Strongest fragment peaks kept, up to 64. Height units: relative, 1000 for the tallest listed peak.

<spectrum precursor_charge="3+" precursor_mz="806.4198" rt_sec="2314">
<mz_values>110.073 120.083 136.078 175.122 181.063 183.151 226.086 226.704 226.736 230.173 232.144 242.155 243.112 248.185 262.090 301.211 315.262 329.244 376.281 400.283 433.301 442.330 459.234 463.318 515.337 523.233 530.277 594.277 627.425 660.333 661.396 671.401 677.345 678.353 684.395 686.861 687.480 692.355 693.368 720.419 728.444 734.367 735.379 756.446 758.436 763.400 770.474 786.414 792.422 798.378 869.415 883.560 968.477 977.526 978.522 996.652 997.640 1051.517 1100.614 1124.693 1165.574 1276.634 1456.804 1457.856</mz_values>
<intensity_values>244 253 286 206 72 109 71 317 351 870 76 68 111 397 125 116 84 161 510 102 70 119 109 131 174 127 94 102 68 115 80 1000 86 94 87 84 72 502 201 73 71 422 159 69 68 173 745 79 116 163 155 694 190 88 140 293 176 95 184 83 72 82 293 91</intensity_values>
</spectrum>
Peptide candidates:
1. (+229.16)-VLNDVLLQNM(+15.99)YAGFAGSM(+15.99)GR (prob. 99%)
PTMs: a TMT 6/10/11-plex tag on the N-terminus, oxidation on M10 and oxidation on M18 | Calculated mass: 2416.2082 Da | Bond coverage: 11 of 19 | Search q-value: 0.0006 | Measured neutral mass: 2416.238 Da | Stretches of unproven order: N3-D4, Q8-Y11, A12-F14, G16-M18
Fragment matches:
120.083 → F immonium
136.078 → Y immonium
175.122 → y1
230.173 → tag ion
232.144 → y2
329.244 → b1
442.330 → b2
459.234 → y5-CH4SO
523.233 → y5
530.277 → y6-CH4SO
594.277 → y6
671.401 → b4
677.345 → y7-CH4SO
734.367 → y8-CH4SO
735.379 → y8-CH4SO isotope
770.474 → b5
869.415 → y9
883.560 → b6
968.477 → y10-CH4SO
996.652 → b7
997.640 → b7 isotope

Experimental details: Sample from Arabidopsis thaliana. Whole 9-day-old seedlings treated 12 h with 5 µg/mL tunicamycin or untreated; urea lysis, TCA precipitation, trypsin digestion, TMT labelling, high-pH reverse-phase fractionation, nanoLC-MS/MS on Q Exactive Plus. Conditions of this sample: material: whole seedlings. Proteins were cut into peptides with trypsin. Precursors were fragmented using HCD.